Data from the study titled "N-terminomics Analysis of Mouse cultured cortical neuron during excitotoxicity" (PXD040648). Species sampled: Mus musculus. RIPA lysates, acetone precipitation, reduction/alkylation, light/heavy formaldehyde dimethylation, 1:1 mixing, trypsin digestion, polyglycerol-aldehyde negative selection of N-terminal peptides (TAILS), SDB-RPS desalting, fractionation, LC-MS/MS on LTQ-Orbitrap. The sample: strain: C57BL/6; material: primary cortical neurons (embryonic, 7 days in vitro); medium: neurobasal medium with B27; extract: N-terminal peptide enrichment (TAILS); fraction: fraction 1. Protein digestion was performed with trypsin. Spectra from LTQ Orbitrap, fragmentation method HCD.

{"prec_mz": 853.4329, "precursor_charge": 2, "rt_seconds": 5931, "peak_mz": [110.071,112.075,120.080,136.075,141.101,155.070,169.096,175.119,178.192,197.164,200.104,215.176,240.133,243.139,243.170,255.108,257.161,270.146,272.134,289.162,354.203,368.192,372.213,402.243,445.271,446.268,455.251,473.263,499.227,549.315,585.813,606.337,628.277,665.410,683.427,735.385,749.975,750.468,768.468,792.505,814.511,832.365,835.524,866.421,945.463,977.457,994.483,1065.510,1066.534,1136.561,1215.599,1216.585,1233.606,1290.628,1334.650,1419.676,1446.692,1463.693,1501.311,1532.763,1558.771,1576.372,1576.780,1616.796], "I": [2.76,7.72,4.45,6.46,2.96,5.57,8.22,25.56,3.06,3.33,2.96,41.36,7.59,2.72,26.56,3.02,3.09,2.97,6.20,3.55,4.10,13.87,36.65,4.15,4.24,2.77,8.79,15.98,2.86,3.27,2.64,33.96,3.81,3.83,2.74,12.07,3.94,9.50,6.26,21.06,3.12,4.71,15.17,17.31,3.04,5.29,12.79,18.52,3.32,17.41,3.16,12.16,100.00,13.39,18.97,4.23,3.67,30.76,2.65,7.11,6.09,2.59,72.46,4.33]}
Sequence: (me2)-TLETPAAQMEGFLNR
Confidence in the match: good
Modifications: dimethylation on the N-terminus; Calculated mass: 1704.8505 Da; Precursor error: +0.4 ppm; Backbone bonds with an ion: 14 of 14; From protein: Spectrin beta chain, non-erythrocytic 1 (Sptbn1, Q62261); Organism: Mus musculus; Measured neutral mass: 1704.851 Da; Residues whose order the peaks leave open: none
Matched peaks: y1 175.119, y2 289.162, y3 402.243, y4 549.315, y5 606.337, y6 735.385, y7 866.421, y8 994.483, y9 1065.510, y10 1136.561, y11 1233.606, y12 1334.650, y13 1463.693, y14 1576.780, b2 243.170, b3 372.213, b4 473.263, y2-NH3 272.134, y8-NH3 977.457, y11-H2O 1215.599, y11-NH3 1216.585, y14-H2O 1558.771, b3-H2O 354.203, b4-H2O 455.251, a2 215.176, int. PA-CO 141.101, int. PA 169.096, int. AQ 200.104, int. PAA 240.133, int. TPA 270.146, int. PAAQ 368.192, int. PAAQME 628.277, imm(F) 120.080